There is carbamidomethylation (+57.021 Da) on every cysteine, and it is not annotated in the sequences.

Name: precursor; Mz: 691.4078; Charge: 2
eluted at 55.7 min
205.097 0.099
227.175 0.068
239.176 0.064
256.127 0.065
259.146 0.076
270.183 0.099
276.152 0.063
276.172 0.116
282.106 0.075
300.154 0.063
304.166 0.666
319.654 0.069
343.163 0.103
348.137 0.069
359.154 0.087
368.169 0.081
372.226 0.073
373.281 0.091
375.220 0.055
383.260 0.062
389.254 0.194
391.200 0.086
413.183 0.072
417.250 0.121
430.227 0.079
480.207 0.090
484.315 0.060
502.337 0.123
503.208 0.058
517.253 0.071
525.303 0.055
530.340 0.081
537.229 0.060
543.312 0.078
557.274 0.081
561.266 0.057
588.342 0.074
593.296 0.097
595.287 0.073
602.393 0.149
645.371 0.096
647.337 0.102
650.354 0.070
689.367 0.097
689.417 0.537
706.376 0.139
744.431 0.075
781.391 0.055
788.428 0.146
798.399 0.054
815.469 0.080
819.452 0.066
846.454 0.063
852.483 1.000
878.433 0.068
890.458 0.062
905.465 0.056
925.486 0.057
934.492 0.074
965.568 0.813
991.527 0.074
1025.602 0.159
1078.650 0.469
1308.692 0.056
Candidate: FGVILYSTQLIK [very high, 99%]
Mods: none | Elemental formula: C67H108N14O17 | Theoretical neutral mass: 1380.8017 Da | Precursor error: -0.5 ppm | Matched intensity: 59% | Observed mass: 1380.801 Da | Stretches of unproven order: F1-G2, T8-Q9, L10-K12
Fragment ions: 205.097 b2, 227.175 internal-IL, 270.183 internal-GVI, 276.172 a3, 304.166 b3, 373.281 y3, 389.254 a4, 417.250 b4, 430.227 internal-STQL, 480.207 internal-YSTQ, 484.315 y4-NH3, 502.337 a5, 530.340 b5, 602.393 y5, 689.417 y6, 852.483 y7, 965.568 y8, 991.527 b9-H2O, 1078.650 y9

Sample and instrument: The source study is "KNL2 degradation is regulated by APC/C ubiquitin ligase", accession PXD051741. Taxonomy: Arabidopsis thaliana. The sample: extract: IgG bead affinity purification, in-gel tryptic digest. Digest: trypsin. Instrument of acquisition: maXis.